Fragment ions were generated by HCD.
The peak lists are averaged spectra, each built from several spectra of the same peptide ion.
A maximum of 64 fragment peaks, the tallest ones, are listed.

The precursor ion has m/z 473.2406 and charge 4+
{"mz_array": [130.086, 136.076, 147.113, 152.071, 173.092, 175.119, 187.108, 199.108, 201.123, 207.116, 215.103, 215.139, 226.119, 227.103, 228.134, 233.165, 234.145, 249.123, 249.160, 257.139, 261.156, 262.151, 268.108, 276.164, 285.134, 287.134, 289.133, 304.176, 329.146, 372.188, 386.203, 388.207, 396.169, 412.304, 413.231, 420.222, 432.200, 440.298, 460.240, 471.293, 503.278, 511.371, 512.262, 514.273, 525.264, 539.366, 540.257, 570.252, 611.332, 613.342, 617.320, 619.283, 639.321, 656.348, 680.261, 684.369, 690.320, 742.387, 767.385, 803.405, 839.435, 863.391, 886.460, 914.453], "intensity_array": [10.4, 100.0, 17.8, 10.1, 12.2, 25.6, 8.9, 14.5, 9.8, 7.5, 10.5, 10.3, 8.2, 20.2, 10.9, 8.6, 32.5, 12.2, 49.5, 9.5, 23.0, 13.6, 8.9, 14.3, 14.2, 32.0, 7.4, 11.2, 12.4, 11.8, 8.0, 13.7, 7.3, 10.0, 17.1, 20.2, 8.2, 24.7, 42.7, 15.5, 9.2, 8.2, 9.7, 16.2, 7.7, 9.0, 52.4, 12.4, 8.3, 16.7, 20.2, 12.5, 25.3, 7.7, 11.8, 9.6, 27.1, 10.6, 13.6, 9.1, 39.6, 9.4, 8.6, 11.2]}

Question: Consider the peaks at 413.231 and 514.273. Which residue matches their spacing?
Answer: The two peaks differ by 101.042; this matches threonine (T), residue mass 101.048.

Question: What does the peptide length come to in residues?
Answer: The peptide has 15 residues.

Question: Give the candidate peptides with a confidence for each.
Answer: RFY[+15.9949]GVQFHPEVTHTR (confidence 0.99)

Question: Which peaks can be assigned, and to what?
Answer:
  136.076 Imm-Y
  540.257 b4
  839.435 y7
  175.119 y1
  639.321 b5
  420.222 y7^2
  413.231 y3
  613.342 y5
  514.273 y4
  276.164 y2
  767.385 b6
  914.453 b7
  304.176 b2
  742.387 y6
  512.262 a4
  886.460 a7
  611.332 a5
  207.116 y3^2

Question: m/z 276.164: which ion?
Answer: The annotation at m/z 276.164 is y2, which stands for the last 2 residues (TR), charge 1+.